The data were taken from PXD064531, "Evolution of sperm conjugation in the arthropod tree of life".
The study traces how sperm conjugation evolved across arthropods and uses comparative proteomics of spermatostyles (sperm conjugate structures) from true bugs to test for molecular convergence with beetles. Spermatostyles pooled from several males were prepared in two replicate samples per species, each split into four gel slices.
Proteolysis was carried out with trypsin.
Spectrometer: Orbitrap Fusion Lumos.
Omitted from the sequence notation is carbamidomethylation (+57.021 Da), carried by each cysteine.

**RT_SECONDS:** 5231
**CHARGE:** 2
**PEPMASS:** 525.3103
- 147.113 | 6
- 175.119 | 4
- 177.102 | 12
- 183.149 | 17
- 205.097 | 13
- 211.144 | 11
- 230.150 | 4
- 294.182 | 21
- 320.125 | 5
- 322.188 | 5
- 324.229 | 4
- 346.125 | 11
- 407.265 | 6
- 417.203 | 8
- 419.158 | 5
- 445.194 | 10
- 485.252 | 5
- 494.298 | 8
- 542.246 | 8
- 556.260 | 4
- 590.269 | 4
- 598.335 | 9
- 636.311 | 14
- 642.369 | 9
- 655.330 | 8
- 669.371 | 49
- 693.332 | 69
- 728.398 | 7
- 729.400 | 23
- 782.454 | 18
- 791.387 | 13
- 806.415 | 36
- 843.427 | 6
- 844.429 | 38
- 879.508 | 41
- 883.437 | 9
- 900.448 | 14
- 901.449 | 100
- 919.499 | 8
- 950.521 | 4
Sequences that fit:
1. VAPIALFYR 0.99
Modifications: none
Elemental formula: C52H80N12O11
Calculated monoisotopic mass: 1048.6070 Da
Mass error: -0.9 ppm
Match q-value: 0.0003
Observed mass: 1048.606 Da
Order not fixed by the main ion series: V1-A2, F7-Y8
Labelled peaks: 175.119 y1, 485.252 y3, 598.335 y4, 669.371 y5, 782.454 y6, 879.508 y7
Another precursor seems to contribute: FGDSFSIFK [z=2] - 147.113 y1, 205.097 b2, 294.182 y2, 320.125 b3, 407.265 y3, 494.298 y4, 728.398 y6, 843.427 y7, 900.448 y8